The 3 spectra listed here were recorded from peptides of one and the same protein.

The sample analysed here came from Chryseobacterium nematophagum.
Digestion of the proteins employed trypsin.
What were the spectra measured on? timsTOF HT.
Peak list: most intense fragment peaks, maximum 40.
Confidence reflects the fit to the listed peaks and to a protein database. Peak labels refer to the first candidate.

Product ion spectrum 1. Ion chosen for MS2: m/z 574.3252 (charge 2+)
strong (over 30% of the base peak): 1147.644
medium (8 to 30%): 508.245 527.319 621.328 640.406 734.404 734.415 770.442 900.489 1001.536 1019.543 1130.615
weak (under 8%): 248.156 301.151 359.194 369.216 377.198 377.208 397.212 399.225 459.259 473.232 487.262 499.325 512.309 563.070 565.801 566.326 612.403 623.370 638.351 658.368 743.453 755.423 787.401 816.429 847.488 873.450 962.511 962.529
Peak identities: 1147.644 prec; 640.406 b6; 508.245 y4; 621.328 y5; 734.415 y6; 527.319 b5; 900.489 b8; 1019.543 y9; 1001.536 b9; 962.529 y8; 301.151 b3; 359.194 y3-H2O; 399.225 internal-GDLL; 248.156 y2; 499.325 a5; 377.208 y3; 847.488 y7; 565.801 prec-NH3++; 487.262 internal-LIME; 397.212 b4-NH3; 623.370 b6-NH3
Top hit: KGDLLIMETK 99%

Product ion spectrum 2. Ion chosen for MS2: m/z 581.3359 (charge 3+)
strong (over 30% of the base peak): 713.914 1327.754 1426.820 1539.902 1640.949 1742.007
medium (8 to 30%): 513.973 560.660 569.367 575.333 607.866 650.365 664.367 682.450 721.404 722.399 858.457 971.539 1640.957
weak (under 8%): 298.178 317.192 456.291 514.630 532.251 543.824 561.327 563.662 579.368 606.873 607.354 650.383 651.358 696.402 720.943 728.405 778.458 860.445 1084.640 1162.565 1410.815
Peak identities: 1539.902 y13; 1426.820 y12; 1742.007 prec; 1640.949 y14; 713.914 y12++; 1327.754 y11; 721.404 y6; 858.457 y7; 971.539 y8; 650.365 y5; 664.367 y11++; 513.973 y13+++; 575.333 prec-H2O+++; 1084.640 y9; 298.178 b3-H2O; 606.873 y10++
Top hit: TTLVDKIIHATNIFR 99%

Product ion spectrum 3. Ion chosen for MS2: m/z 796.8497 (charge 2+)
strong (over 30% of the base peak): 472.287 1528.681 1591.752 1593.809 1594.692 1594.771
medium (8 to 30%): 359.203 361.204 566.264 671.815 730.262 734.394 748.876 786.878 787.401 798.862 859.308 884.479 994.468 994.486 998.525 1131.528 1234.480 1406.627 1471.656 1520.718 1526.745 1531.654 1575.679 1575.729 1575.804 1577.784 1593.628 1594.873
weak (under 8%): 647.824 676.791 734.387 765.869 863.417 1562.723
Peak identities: 472.287 y4; 1406.627 y11; 359.203 y3; 1234.480 b10; 1131.528 y9; 730.262 b6; 859.308 b7; 1471.656 y12-CH4SO; 566.264 y9++; 994.468 y8; 734.387 y6; 863.417 y7
Top hit: GEM(ox)QHMEFDIPSR 99%

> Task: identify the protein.
Large ribosomal subunit assembly factor BipA (typA, A0A3M7TIZ1).

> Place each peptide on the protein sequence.
TTLVDKIIHATNIFR (18-32), KGDLLIMETK (420-429), GEMQHMEFDIPSR (430-442).

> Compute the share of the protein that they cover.
covered=38; length=600 residues; coverage=6%